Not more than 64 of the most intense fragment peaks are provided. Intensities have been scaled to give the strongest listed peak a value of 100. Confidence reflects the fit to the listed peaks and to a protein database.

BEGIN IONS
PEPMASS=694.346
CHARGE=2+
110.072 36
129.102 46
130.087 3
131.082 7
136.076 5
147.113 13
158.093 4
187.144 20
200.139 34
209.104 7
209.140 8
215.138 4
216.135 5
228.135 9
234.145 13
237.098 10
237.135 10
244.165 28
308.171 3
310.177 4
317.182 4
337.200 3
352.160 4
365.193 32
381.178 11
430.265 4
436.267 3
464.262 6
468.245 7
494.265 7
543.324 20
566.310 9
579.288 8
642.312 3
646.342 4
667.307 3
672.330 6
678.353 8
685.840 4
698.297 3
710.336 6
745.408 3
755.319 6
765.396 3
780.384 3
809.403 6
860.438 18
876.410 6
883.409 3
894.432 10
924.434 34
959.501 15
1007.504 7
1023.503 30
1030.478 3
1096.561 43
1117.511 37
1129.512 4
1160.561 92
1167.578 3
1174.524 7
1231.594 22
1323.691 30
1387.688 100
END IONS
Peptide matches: {"(cam)-VAHVDVSEIM(ox)SK": 0.80}
Precursor neutral mass: 1386.677 Da
Fragment assignments: 1387.688 parent | 1160.561 y10 | 129.102 a1 | 1096.561 y10-CH4SO | 110.072 imm(H) | 200.139 a2 | 924.434 y8 | 365.193 b3 | 1023.503 y9 | 1231.594 y11 | 860.438 y8-CH4SO | 959.501 y9-CH4SO | 147.113 y1 | 234.145 y2 | 381.178 y3 | 894.432 b8 | 237.135 internal-HV | 228.135 b2 | 678.353 b6 | 209.140 internal-HV-CO | 579.288 b5 | 494.265 y4 | 209.104 internal-AH | 1007.504 b9 | 809.403 y7 | 464.262 b4 | 876.410 b8-H2O | 710.336 y6 | 216.135 y2-H2O | 317.182 y3-CH4SO | 352.160 internal-HVD | 646.342 y6-CH4SO | 685.840 parent-NH3^2+ | 430.265 y4-CH4SO | 745.408 y7-CH4SO | 337.200 a3 | 130.087 y1-NH3 | 436.267 a4 | 308.171 internal-AHV | 765.396 b7

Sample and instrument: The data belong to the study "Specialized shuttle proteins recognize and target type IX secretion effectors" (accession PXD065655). The material is from Flavobacterium johnsoniae. Experimental condition: strain: CJ1827 (streptomycin-resistant derivative of ATCC 17061); material: cell lysate; medium: Casitone Yeast Extract (CYE); extract: anti-GFP co-immunoprecipitation after DSSO cross-linking. Peptides were generated by digestion with trypsin. Measured on Q Exactive Plus. Where isotope peaks gave a fragment's charge, it was converted to its singly charged m/z.